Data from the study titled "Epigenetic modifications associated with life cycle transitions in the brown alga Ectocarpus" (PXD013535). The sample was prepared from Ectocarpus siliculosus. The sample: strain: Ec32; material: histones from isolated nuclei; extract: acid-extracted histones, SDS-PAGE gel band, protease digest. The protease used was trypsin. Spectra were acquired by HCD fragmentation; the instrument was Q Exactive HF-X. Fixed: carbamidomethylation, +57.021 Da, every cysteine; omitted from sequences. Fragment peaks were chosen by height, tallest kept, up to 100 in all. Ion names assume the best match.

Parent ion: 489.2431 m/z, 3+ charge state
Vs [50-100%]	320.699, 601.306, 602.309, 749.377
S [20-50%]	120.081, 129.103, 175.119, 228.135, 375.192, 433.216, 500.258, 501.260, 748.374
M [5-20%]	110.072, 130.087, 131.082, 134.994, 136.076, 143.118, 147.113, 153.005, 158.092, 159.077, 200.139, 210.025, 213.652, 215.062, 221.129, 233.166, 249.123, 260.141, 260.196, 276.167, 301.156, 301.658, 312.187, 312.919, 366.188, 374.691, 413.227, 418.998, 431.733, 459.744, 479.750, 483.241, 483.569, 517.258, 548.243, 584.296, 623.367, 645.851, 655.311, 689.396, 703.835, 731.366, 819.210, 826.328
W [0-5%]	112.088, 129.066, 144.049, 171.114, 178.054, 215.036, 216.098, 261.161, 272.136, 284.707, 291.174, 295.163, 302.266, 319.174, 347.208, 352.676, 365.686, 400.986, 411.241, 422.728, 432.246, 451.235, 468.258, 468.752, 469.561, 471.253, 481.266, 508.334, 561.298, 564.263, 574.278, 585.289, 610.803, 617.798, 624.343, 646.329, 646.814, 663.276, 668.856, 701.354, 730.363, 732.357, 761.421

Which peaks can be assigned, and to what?
y1 +R = 175.12, y3 +SG = 319.17, y5 +GG = 433.22, y6 +D = 548.24, y7 +D = 663.28, y8 +Y = 826.33, y12 2+ = 655.31, b3 2+ +RIR = 213.65, b5 2+ +VD = 320.70, b7 2+ +YD = 459.74, b8 2+ +D = 517.26, b10 2+ +GG = 574.28, b11 2+ +S = 617.80, y1-NH3 = 158.09, b4-NH3 = 508.33, b5-NH3 = 623.37, b5-NH3 2+ = 312.19, b7-NH3 2+ = 451.24, precursor-H2O 3+ = 483.24, precursor-NH3 3+ = 483.57, imm(R-NH3) = 112.09, imm(Y) = 136.08

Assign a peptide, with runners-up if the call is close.
RIRVDYDDGGSGR (secure, 99%)
Further peaks fit a co-eluting peptide: GGIFTSHTR (2+), giving b3 = 228.14, y2 = 276.17, y3 = 413.23, y4 = 500.26, y5 = 601.31, y6 = 748.37